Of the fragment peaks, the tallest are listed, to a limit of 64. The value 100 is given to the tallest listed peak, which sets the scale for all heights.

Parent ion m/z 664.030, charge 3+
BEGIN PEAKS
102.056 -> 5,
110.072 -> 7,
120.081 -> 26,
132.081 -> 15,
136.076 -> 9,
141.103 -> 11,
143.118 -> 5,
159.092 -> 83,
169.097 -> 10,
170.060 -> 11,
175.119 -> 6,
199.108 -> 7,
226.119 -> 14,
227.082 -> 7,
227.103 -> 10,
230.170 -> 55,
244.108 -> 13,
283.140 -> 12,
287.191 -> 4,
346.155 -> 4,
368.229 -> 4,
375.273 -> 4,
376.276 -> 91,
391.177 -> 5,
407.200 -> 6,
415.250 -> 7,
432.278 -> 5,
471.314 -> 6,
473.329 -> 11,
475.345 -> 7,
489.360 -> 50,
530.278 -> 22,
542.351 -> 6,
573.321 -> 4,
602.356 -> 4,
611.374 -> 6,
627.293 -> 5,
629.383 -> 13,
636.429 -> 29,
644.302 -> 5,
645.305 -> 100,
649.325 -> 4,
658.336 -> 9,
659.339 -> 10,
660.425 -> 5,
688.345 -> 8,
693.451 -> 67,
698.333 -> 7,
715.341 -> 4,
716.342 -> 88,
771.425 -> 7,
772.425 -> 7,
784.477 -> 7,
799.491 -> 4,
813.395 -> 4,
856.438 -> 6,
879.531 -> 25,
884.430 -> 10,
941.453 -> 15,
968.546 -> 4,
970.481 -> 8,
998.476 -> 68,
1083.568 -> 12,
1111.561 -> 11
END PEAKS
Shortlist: {"[TMT6plex]-GQDDAPAGGIWGFIK[TMT6plex]": "highly likely"}
Modifications: a TMT 6/10/11-plex tag on the N-terminus and a TMT 6/10/11-plex tag on K15; Monoisotopic mass: 1989.0726 Da; Intensity explained: 79%; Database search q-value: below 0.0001; Precursor neutral mass: 1989.068 Da
Fragment annotation: [(645.305, "b4"), (376.276, "y1"), (716.342, "b5"), (159.092, "W immonium"), (998.476, "b9"), (693.451, "y4"), (230.170, "tag ion"), (489.360, "y2"), (636.429, "y3"), (120.081, "F immonium"), (879.531, "y5"), (530.278, "b3"), (941.453, "b8"), (226.119, "int. PAG"), (244.108, "int. WG"), (283.140, "int. PAGG"), (1083.568, "a10"), (1111.561, "b10"), (141.103, "int. AP-CO"), (169.097, "int. AP"), (884.430, "b7"), (970.481, "a9"), (688.345, "a5"), (415.250, "b2"), (698.333, "b5-H2O"), (856.438, "a7"), (391.177, "int. WGF"), (627.293, "b4-H2O"), (813.395, "b6"), (287.191, "b1")]

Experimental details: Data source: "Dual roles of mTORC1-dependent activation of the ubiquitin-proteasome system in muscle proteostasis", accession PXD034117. Sampled organism(s): Mus musculus. The sample: material: skeletal muscle. For digestion, trypsin was used. Acquisition instrument: Q Exactive HF.